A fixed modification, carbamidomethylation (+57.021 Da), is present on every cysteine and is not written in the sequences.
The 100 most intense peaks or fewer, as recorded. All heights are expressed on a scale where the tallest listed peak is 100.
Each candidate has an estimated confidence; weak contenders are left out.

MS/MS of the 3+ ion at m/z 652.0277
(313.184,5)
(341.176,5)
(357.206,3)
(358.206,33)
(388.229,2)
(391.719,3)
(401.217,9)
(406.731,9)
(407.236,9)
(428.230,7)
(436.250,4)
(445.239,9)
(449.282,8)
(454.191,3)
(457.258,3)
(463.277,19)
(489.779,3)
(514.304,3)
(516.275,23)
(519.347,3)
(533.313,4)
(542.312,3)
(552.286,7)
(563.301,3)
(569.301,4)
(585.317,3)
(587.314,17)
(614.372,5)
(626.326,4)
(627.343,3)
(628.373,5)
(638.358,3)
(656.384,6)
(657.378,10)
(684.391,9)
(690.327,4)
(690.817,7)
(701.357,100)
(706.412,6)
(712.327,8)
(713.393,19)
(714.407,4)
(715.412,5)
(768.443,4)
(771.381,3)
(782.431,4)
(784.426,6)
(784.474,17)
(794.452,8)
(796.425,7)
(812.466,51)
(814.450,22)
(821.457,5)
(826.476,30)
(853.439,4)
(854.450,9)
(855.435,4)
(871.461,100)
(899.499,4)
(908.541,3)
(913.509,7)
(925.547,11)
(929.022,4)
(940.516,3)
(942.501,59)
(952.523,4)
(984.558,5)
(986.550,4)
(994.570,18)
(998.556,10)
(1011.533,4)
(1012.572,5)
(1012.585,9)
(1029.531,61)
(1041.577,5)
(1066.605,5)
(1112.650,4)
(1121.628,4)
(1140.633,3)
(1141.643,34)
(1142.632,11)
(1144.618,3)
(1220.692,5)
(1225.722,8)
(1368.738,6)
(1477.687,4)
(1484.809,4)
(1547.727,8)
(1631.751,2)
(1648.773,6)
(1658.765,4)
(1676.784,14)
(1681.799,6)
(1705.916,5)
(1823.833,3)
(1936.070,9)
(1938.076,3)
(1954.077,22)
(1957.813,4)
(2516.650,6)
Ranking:
#1 PSKPFVGVLSAGINAASPNK - very strong
Calculated monoisotopic mass: 1953.0684 Da
Mass error: -3.6 ppm
Cleavages seen: 14 of 19
Taxon: Escherichia coli
Neutral mass: 1953.061 Da
Residues the ladder does not order: S2-K3, P4-V6, P18-K20
Fragment annotation:
  358.206 y(3)+
  445.239 y(4)+
  516.275 y(5)+
  587.314 y(6)+
  701.357 y(7)+
  814.450 y(8)+
  871.461 y(9)+
  942.501 y(10)+
  1029.531 y(11)+
  1142.632 y(12)+
  821.457 y(17)++
  929.022 y(19)++
  313.184 b(3)+
  656.384 b(6)+
  713.393 b(7)+
  357.206 b(7)++
  812.466 b(8)+
  406.731 b(8)++
  925.547 b(9)+
  463.277 b(9)++
  1012.585 b(10)+
  542.312 b(11)++
  1140.633 b(12)+
  684.391 b(14)++
  341.176 y(3)-NH3+
  569.301 y(6)-H2O+
  796.425 y(8)-H2O+
  853.439 y(9)-H2O+
  854.450 y(9)-NH3+
  1011.533 y(11)-H2O+
  563.301 y(12)-NH3++
  638.358 b(6)-H2O+
  794.452 b(8)-H2O+
  908.541 b(9)-NH3+
  994.570 b(10)-H2O+
  1066.605 b(11)-NH3+
  533.313 b(11)-H2O++
  784.474 a(8)+
  1112.650 a(12)+
  1954.077 precursor+
  401.217 PFVG internal

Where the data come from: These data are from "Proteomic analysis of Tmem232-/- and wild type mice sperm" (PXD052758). The sample was taken from Mus musculus. The sample: material: sperm from caudal epididymis; time: 8 weeks old; multiplexed genotypes: Tmem232 knockout and wild type. Protein cleavage by trypsin. For these measurements the instrument was timsTOF Pro. Processing: isotope clusters collapsed and converted to charge 1; other peaks left as measured.